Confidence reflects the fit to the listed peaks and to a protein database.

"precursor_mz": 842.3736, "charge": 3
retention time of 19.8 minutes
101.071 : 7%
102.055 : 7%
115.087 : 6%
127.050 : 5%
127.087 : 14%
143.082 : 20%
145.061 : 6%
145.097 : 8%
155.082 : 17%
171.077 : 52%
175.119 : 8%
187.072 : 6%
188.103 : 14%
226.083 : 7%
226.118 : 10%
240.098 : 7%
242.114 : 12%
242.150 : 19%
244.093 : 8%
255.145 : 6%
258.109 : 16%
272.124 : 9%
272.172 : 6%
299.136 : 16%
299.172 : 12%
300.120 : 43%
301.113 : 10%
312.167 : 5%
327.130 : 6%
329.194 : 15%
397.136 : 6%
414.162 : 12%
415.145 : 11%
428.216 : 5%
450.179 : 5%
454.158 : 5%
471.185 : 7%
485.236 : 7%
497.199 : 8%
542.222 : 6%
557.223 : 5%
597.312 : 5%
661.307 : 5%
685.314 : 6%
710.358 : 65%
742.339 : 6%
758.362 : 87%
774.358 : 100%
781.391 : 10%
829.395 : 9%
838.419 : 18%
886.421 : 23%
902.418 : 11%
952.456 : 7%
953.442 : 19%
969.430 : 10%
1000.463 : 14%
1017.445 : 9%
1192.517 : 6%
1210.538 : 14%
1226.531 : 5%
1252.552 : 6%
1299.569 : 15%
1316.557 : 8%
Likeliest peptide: GDAGP(ox)AGP(ox)KGEP(ox)GSP(ox)GENGAP(ox)GQMGPR
Match probability: 0.55
Also possible: GDAGP(ox)AGP(ox)KGEP(ox)GSP(ox)GENGAPGQM(ox)GPR - 0.20; another sequence or form - 0.25
Observed mass: 2524.099 Da
Assigned peaks, assuming the first: 101.071 (imm. Q), 102.055 (imm. E), 145.061 (a2), 175.119 (y1), 226.083 (b3-H2O), 240.098 (internal P(ox)GS-H2O), 242.114 (internal AGP(ox)), 244.093 (b3), 255.145 (y2-NH3), 258.109 (internal P(ox)GS), 272.172 (y2), 299.136 (internal P(ox)GQ), 299.172 (internal GP(ox)K), 300.120 (internal GEP(ox)), 301.113 (b4), 312.167 (y3-NH3), 329.194 (y3), 414.162 (b5), 428.216 (internal P(ox)KGE), 471.185 (internal P(ox)GENG), 542.222 (b7), 557.223 (internal P(ox)GSP(ox)GE), 758.362 (y7), 829.395 (y8), 886.421 (y9), 969.430 (b11), 1000.463 (y10), 1226.531 (b14), 1299.569 (y13)

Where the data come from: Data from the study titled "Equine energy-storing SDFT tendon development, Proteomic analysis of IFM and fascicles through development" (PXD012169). Source organism: Equus caballus. Experimental condition: material: superficial digital flexor tendon interfascicular matrix. Cleaved with trypsin. The mass spectrometer used for acquisition was Q Exactive.